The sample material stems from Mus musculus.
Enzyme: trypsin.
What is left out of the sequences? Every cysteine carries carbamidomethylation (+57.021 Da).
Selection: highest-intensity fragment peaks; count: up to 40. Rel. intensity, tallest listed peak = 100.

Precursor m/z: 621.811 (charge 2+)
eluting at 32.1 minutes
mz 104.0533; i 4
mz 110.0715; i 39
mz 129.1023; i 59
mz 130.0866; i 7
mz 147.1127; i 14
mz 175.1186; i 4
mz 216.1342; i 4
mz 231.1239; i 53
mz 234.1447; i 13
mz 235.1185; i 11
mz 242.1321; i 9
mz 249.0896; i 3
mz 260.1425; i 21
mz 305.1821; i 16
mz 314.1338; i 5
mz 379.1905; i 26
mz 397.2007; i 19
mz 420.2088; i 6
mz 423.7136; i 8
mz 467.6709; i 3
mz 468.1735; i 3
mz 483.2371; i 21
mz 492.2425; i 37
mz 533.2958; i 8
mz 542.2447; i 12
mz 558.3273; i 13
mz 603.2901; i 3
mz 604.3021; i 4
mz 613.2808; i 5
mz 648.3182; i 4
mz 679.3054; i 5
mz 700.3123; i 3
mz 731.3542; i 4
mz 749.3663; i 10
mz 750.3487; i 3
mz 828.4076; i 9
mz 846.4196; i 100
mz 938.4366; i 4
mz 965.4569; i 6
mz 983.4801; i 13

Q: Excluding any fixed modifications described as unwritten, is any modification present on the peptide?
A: Nope.

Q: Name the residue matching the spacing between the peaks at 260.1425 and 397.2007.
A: It works out to 137.0582, which fits histidine (H) (residue mass 137.0589).

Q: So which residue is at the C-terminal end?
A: It is lysine (K).

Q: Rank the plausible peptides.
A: MKHPTDLDASK - 0.99

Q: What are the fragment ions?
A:
ion	m/z
M immonium	104.0533
H immonium	110.0715
y1-H2O	129.1023
y1-NH3	130.0866
y1	147.1127
y2-H2O	216.1342
y2	234.1447
int. HP	235.1185
b2-H2O	242.1321
b2	260.1425
y3	305.1821
int. PTD	314.1338
b3-H2O	379.1905
b3	397.2007
y4	420.2088
y8 2+	423.7136
y9-H2O 2+	483.2371
y9 2+	492.2425
y5	533.2958
int. PTDLD	542.2447
int. PTDLDA	613.2808
y6	648.3182
y7-H2O	731.3542
y7	749.3663
y8-H2O	828.4076
y8	846.4196
b8	938.4366
y9	983.4801

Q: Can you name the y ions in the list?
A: y1, y2, y3, y4, y5, y6, y7, y8 and y9.

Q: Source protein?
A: Creatine kinase S-type, mitochondrial (Ckmt2, Q6P8J7), residues 139 to 149.

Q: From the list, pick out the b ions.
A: b2, b3 and b8.